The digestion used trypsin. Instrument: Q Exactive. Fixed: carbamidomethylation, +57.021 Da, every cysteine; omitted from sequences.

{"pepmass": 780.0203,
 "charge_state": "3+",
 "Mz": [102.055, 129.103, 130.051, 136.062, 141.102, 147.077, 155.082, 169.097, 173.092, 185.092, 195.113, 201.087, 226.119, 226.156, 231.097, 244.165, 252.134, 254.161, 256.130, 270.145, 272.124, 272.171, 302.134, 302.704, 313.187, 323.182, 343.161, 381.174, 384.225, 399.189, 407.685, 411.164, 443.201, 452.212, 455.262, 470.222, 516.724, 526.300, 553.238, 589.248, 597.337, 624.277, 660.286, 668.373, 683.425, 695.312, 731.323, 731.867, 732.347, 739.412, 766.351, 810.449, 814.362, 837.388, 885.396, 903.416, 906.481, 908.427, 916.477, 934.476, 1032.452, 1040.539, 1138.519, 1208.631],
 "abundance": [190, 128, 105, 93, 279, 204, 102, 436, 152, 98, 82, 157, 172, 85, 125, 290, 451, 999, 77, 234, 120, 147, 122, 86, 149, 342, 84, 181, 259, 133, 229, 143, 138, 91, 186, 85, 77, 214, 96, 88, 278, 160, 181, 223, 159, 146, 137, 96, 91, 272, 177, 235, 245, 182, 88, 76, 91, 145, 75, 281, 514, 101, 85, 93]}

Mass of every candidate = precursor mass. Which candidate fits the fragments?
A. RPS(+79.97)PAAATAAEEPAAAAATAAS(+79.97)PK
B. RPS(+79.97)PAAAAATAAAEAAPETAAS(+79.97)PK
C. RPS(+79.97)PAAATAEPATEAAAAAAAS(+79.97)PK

Chosen: C (RPS(+79.97)PAAATAEPATEAAAAAAAS(+79.97)PK). How many b and y ions does each candidate match? 9 for A, 7 for B and 17 for C.

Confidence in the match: secure
Fragment annotation: 102.06: imm E; 129.10: y1-H2O; 141.10: int. PA-CO; 155.08: int. AT-H2O; 169.10: int. PA; 173.09: int. AT; 201.09: int. AE; 226.16: y2-H2O; 231.10: int. TE; 244.17: y2; 252.13: int. PAT-H2O; 254.16: b2; 270.15: int. PAT; 272.12: int. EAA; 302.13: int. TAE; 313.19: y3-H3PO4; 323.18: b3-H3PO4; 343.16: int. EAAA; 384.23: y4-H3PO4; 399.19: int. TAEP; 407.69: b8-H2O^2; 411.16: y3; 443.20: b9-H2O^2; 452.21: b9^2; 455.26: y5-H3PO4; 470.22: int. PATEA; 516.72: b10^2; 526.30: y6-H3PO4; 553.24: y5; 589.25: b5; 597.34: y7-H3PO4; 624.28: y6; 660.29: b6; 668.37: y8-H3PO4; 695.31: y7; 731.32: b7; 739.41: y9-H3PO4; 766.35: y8; 810.45: y10-H3PO4; 814.36: b8-H2O; 837.39: y9; 885.40: b9-H2O; 903.42: b9; 908.43: y10; 934.48: b10-H3PO4; 1032.45: b10; 1040.54: y12-H3PO4; 1138.52: y12; 1208.63: y14-H3PO4